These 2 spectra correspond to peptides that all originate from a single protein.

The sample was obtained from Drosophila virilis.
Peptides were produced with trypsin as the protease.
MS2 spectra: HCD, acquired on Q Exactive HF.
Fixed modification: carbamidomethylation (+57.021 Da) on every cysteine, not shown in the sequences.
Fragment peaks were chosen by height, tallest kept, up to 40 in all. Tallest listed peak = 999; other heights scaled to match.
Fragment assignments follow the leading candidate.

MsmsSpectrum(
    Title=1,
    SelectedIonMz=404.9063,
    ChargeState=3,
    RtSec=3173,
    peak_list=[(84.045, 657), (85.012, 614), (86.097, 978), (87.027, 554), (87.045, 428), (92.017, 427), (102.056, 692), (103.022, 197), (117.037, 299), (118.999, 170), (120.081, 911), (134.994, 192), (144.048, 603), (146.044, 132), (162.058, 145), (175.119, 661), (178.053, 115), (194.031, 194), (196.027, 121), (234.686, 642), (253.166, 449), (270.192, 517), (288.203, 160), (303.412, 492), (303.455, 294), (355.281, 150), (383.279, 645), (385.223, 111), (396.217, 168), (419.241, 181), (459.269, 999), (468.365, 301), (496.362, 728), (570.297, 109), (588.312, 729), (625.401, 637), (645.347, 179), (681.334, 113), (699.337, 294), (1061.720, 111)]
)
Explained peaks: 84.05 is immonium E-H2O; 86.10 is immonium L/I; 102.06 is immonium E; 175.12 is y1; 253.17 is b2-NH3; 270.19 is b2; 288.20 is y2; 355.28 is a3; 383.28 is b3; 385.22 is y3-NH3; 459.27 is y4; 468.37 is a4; 496.36 is b4; 570.30 is y5-H2O; 588.31 is y5; 625.40 is b5; 699.34 is y6-H2O
Ranked matches:
1. LRLLEEGNLR (99%)

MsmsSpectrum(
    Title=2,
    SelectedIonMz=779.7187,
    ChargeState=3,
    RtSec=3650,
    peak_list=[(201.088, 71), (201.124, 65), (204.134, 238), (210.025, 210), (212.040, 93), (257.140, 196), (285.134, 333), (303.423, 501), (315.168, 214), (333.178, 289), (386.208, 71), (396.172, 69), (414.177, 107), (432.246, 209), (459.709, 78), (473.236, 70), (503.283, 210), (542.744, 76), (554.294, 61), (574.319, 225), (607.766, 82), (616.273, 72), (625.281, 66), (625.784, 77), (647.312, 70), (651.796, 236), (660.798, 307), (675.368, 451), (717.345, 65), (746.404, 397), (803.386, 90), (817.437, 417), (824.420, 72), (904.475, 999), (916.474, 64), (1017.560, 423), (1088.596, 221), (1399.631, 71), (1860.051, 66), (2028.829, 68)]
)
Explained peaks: 201.09 is int(EA); 201.12 is int(LS); 204.13 is y2; 257.14 is a2; 285.13 is b2; 315.17 is y3-H2O; 333.18 is y3; 396.17 is b3-H2O; 414.18 is b3; 432.25 is y4; 459.71 is b7(2+); 503.28 is y5; 574.32 is y6; 616.27 is b10-H2O(2+); 625.28 is b10(2+); 625.78 is b10(2+) M+1; 651.80 is b11-H2O(2+); 660.80 is b11(2+); 675.37 is y7; 717.35 is b12(2+); 746.40 is y8; 803.39 is b6; 817.44 is y9; 904.48 is y10; 1017.56 is y11; 1088.60 is y12
Ranked matches:
1. HFEKFNDTTEALSAATAAVEGK (99%)

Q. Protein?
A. Nucleolar protein 58 (Dvir\GJ17567, B4LRP1).

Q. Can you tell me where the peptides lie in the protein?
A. HFEKFNDTTEALSAATAAVEGK (46-67), LRLLEEGNLR (396-405).

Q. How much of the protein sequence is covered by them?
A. Coverage by residue: 32 of 518 (6%).